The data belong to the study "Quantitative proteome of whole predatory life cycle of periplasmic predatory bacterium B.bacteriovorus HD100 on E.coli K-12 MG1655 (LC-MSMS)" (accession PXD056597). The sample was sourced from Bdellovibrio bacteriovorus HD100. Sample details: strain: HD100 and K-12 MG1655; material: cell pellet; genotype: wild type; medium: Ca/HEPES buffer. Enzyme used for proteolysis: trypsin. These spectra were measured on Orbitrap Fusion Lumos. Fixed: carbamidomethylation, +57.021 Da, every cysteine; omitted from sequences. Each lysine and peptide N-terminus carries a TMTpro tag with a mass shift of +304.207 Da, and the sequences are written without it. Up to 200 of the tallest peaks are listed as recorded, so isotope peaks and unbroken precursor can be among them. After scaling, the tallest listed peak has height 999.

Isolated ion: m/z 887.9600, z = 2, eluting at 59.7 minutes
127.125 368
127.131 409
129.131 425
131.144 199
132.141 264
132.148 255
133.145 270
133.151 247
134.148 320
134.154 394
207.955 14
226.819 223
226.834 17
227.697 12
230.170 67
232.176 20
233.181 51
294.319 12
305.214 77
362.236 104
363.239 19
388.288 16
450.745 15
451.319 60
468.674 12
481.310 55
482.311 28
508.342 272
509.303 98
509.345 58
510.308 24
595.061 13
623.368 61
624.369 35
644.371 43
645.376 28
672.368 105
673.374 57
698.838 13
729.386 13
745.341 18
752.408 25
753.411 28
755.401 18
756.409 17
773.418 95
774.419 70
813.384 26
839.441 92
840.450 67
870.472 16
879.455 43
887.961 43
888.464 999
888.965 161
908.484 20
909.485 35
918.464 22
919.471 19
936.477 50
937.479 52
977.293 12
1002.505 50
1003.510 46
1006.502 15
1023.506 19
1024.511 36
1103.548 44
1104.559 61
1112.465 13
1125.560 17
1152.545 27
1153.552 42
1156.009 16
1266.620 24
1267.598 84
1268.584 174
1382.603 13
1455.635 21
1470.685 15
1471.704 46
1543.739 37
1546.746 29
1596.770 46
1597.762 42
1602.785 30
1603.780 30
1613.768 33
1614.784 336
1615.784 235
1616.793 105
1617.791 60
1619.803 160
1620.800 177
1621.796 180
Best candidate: GFYTYSEDGK
Assignment confidence: 0.99
Elemental formula: C69[13C]14H121N13[15N]4O25
Monoisotopic mass: 1773.9071 Da
Precursor error: -0.9 ppm
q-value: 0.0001
Protein match: enoyl-CoA hydratase (Bd1836, Q6MM12)
Stretches of unproven order: none
Assigned peaks: 127.125 -> reporter | 127.131 -> reporter | 129.131 -> reporter | 131.144 -> reporter | 132.141 -> reporter | 132.148 -> reporter | 133.145 -> reporter | 133.151 -> reporter | 134.148 -> reporter | 134.154 -> reporter | 305.214 -> whole tag | 362.236 -> b1+ | 363.239 -> b1+ isotope | 451.319 -> y1+ | 481.310 -> a2+ | 482.311 -> a2+ isotope | 508.342 -> y2+ | 509.303 -> b2+ | 509.345 -> y2+ isotope | 510.308 -> b2+ isotope | 623.368 -> y3+ | 624.369 -> y3+ isotope | 644.371 -> a3+ | 645.376 -> a3+ isotope | 672.368 -> b3+ | 673.374 -> b3+ isotope | 698.838 -> y9-NH3++ | 752.408 -> y4+ | 755.401 -> b4-H2O+ | 756.409 -> b4-H2O+ isotope | 773.418 -> b4+ | 774.419 -> b4+ isotope | 839.441 -> y5+ | 840.450 -> y5+ isotope | 879.455 -> precursor-NH3++ | 887.961 -> precursor++ | 908.484 -> a5+ | 918.464 -> b5-H2O+ | 919.471 -> b5-H2O+ isotope | 936.477 -> b5+ | 937.479 -> b5+ isotope | 1002.505 -> y6+ | 1003.510 -> y6+ isotope | 1023.506 -> b6+ | 1103.548 -> y7+ | 1152.545 -> b7+ | 1266.620 -> y8+ | 1267.598 -> b8+